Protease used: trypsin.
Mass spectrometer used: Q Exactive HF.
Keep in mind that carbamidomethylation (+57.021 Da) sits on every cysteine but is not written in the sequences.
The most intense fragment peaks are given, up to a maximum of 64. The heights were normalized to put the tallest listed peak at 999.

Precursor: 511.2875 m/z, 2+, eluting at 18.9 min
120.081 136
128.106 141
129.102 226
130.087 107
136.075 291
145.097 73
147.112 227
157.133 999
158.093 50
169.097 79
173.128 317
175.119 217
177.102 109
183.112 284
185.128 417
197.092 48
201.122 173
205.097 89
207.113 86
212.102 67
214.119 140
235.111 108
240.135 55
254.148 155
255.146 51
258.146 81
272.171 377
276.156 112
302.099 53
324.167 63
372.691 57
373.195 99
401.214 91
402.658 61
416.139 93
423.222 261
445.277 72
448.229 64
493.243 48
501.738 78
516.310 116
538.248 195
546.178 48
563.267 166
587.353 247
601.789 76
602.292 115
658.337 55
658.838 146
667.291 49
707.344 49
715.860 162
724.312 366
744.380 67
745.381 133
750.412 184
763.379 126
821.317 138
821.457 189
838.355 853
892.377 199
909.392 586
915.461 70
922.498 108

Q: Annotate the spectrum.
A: y1 +K = 147.112, y4 +AQV = 445.277, y5 +A = 516.310, y6 +A = 587.353, y7 +Y = 750.412, y8 +A = 821.457, y9 +T = 922.498, b2 +VT = 201.122, y1-H2O = 129.102, y1-NH3 = 130.087, b2-H2O = 183.112, b3-H2O = 254.148, a2 = 173.128, int(AAA) = 214.119, imm Y = 136.075

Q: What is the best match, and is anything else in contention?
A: VTAYAAAQVK (prob. 99%)

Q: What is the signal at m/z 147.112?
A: Assignment for m/z 147.112: y1, i.e. the last residue (K), charge 1+.

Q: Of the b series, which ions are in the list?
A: b2.